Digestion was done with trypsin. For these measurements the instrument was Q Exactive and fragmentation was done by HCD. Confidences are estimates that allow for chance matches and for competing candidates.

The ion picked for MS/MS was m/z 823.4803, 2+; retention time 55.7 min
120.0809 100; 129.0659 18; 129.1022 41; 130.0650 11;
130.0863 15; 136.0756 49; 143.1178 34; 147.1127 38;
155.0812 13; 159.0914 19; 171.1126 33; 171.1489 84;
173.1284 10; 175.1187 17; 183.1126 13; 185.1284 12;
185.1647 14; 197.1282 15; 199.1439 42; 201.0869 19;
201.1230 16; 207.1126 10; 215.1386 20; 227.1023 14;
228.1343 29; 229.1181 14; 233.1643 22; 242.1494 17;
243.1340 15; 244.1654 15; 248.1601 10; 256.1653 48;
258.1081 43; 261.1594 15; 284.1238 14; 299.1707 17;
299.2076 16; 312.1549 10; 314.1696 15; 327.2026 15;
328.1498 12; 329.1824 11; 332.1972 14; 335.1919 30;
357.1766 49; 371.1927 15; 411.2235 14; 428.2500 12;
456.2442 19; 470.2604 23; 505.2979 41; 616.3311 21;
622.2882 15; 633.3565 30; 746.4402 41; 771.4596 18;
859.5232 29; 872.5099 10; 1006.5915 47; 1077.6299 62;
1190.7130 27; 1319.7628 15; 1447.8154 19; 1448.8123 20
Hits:
1. VVGAEIAFLIQGLSTK | 99%
PTMs: none
Elemental formula: C76H128N18O22
Monoisotopic mass: 1644.9451 Da
Error: +0.6 ppm
Bonds covered: 13 of 15
Observed mass: 1644.946 Da
Residues whose order the peaks leave open: G12-L13
Peak labels:
- 147.1127: y1
- 248.1601: y2
- 335.1919: y3
- 505.2979: y5
- 633.3565: y6
- 746.4402: y7
- 859.5232: y8
- 1006.5915: y9
- 1077.6299: y10
- 1190.7130: y11
- 1319.7628: y12
- 1447.8154: y14
- 199.1439: b2
- 256.1653: b3
- 327.2026: b4
- 456.2442: b5
- 129.1022: y1-H2O
- 130.0863: y1-NH3
- 616.3311: y6-NH3
- 171.1489: a2
- 299.2076: a4
- 428.2500: a5
- 129.0659: GA internal
- 143.1178: GL-CO internal
- 171.1126: GL internal
- 173.1284: LS-CO internal
- 183.1126: LS-H2O internal
- 185.1284: IA internal
- 201.0869: AE internal
- 201.1230: LS internal
- 215.1386: EI-CO internal
- 228.1343: VGA internal
- 233.1643: FL-CO internal
- 242.1494: IQ internal
- 243.1340: EI internal
- 258.1081: GAE internal
- 261.1594: FL internal
- 299.1707: IQG internal
- 314.1696: AEI internal
- 332.1972: IAF internal
- 357.1766: VGAE internal
- 371.1927: GAEI internal
- 120.0809: imm. F
- 1448.8123: y14 isotope